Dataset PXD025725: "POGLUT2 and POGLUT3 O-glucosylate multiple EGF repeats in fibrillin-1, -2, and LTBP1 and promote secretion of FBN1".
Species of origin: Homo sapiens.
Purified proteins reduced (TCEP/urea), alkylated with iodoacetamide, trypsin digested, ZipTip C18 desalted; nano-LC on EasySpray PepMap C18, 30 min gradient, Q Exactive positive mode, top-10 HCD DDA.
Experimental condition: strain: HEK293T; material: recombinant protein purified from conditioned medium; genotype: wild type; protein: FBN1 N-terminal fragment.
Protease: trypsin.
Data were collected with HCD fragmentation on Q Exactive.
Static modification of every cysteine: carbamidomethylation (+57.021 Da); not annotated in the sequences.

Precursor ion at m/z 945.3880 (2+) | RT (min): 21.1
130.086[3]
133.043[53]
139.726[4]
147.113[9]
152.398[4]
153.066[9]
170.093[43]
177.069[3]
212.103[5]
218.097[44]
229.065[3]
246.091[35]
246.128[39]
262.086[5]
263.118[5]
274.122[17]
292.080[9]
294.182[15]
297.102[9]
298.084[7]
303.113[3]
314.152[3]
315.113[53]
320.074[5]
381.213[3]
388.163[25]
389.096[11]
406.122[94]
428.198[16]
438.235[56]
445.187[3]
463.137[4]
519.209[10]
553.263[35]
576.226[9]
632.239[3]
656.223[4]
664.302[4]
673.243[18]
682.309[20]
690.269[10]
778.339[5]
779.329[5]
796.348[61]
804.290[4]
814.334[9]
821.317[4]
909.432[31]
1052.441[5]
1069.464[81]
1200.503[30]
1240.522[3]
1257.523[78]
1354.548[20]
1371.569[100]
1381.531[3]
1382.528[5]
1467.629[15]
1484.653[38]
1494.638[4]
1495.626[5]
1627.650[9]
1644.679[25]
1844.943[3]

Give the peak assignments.
- y1 +K, 147.113
- y2 +F, 294.182
- y3 +S, 381.213
- y4 +G, 438.235
- y5 +D, 553.263
- y6 +E, 682.309
- y7 +N, 796.348
- y8 +I, 909.432
- y9 +C, 1069.464
- y10 +M, 1200.503
- y11 +G, 1257.523
- y12 +N, 1371.569
- y13 +L, 1484.653
- y14 +C, 1644.679
- b2 +NM, 246.091
- b3 +C, 406.122
- b4 +L, 519.209
- b6 +NG, 690.269
- b7 +M, 821.317
- y1-NH3, 130.086
- y7-H2O, 778.339
- y7-NH3, 779.329
- y9-NH3, 1052.441
- y12-NH3, 1354.548
- y13-NH3, 1467.629
- y14-NH3, 1627.650
- y14-NH3++, 814.334
- b2-NH3, 229.065
- b3-NH3, 389.096
- b6-NH3, 673.243
- b7-NH3, 804.290
- a2, 218.097
- internal-CL-CO, 246.128
- internal-CL, 274.122
- internal-MC, 292.080
- internal-NGM, 303.113
- internal-CLN, 388.163
- internal-CLNG, 445.187
- imm C(cam), 133.043

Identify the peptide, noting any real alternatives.
NMCLNGMCINEDGSFK [0.99]